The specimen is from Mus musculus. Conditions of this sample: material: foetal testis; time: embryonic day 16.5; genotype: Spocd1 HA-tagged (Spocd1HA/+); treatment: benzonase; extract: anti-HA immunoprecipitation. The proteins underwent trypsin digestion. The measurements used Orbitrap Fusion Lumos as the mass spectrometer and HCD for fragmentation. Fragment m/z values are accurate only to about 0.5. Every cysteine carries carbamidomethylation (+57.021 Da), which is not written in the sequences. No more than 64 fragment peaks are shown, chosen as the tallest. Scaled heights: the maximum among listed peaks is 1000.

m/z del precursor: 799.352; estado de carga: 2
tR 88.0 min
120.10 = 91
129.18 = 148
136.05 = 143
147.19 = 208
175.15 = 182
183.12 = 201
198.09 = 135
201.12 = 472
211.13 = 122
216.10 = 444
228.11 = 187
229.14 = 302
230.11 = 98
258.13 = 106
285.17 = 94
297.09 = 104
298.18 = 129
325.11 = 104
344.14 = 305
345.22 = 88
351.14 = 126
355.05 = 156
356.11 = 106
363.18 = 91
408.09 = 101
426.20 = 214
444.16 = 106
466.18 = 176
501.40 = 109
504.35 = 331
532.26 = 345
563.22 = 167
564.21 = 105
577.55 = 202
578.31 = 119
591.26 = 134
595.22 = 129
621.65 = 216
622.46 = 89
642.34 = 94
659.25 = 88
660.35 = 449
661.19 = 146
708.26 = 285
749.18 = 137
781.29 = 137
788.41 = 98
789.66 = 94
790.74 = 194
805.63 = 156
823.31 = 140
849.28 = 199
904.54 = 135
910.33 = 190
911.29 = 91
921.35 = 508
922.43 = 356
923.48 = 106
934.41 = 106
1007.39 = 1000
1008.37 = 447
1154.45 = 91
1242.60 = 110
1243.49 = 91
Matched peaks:
m/z 120.10: imm F
m/z 175.15: y1
m/z 201.12: a2
m/z 211.13: b2-H2O
m/z 229.14: b2
m/z 298.18: b3-H2O
m/z 426.20: b4-H2O
m/z 444.16: b4
m/z 466.18: y3
m/z 504.35: y8++
m/z 563.22: a5
m/z 591.26: b5
m/z 595.22: y4
m/z 708.26: y5
m/z 823.31: y6
m/z 910.33: y7
m/z 911.29: y7 isotope
m/z 1007.39: y8
m/z 1008.37: y8 isotope
m/z 1154.45: y9
Shortlist:
1) EVSQFPSDIECMR (0.99)
PTMs: only the fixed ones
Calculated monoisotopic mass: 1596.6912 Da
Measured neutral mass: 1596.689 Da
Order taken from the database: E1-V2, S3-Q4, C11-M12